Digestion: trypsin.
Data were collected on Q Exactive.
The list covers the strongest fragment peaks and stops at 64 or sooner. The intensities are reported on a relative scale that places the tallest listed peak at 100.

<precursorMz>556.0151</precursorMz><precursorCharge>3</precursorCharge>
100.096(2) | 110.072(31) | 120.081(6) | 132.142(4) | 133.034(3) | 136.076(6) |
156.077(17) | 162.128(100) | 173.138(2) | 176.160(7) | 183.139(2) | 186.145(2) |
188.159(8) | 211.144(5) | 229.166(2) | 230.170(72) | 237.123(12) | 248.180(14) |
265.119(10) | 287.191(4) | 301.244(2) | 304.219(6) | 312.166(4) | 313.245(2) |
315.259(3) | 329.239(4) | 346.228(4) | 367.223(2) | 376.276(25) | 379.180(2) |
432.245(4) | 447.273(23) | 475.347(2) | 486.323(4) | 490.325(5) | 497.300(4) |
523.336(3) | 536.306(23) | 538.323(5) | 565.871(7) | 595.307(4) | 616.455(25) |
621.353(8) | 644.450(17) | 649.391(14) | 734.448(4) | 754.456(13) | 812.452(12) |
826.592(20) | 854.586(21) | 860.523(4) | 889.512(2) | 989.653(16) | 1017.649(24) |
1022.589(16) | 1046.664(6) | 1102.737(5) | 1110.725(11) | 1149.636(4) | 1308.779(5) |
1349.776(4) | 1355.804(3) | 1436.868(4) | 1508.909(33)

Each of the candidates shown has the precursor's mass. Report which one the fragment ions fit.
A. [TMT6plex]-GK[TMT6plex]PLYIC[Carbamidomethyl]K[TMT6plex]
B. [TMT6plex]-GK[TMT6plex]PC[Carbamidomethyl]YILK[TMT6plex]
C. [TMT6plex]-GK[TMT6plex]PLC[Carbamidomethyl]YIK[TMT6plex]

A, [TMT6plex]-GK[TMT6plex]PLYIC[Carbamidomethyl]K[TMT6plex].

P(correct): 0.99
Fragment assignments: 136.08 imm. Y, 230.17 cleaved tag, 287.19 b1, 376.28 y1, 536.31 y2, 565.87 b6++, 616.46 a2, 644.45 b2, 649.39 y3, 812.45 y4, 826.59 a4, 854.59 b4, 989.65 a5, 1017.65 b5, 1022.59 y6